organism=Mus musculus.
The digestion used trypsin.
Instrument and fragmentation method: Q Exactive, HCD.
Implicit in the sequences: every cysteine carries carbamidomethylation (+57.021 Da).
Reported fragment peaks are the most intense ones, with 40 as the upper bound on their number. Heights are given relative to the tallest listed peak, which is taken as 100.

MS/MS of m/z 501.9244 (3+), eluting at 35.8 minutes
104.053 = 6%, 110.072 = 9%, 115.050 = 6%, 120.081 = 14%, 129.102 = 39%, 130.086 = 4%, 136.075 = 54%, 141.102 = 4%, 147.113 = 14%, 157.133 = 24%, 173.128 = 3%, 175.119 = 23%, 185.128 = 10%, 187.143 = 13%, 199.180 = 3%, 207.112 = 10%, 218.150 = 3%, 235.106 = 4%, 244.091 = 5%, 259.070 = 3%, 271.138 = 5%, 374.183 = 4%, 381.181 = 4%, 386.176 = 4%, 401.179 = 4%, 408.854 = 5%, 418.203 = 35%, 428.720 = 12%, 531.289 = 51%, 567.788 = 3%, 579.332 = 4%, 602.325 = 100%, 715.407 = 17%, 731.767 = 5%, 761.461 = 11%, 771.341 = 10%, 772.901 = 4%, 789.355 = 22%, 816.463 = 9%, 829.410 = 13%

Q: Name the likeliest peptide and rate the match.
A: MK[+114.0429]QGETLALNER, very strong

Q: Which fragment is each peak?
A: 175.119 y1; 418.203 y3; 531.289 y4; 602.325 y5; 715.407 y6; 816.463 y7; 374.183 b2; 789.355 b6; 401.179 y3-NH3; 771.341 b6-H2O; 386.176 b6-H2O²⁺; 157.133 internal-LA-CO; 185.128 internal-LA; 244.091 internal-NE; 104.053 M immonium

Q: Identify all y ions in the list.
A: y1, y3, y4, y5, y6 and y7.

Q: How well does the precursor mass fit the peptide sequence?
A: The m/z should be 501.9243 in theory, so the error is +0.2 ppm.

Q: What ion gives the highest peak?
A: The ion y5 accounts for m/z 602.325: the last 5 residues (ALNER), charge 1+.

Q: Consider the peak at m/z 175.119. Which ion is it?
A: The peak at m/z 175.119 is the ion y1, which here means the last residue (R), charge 1+.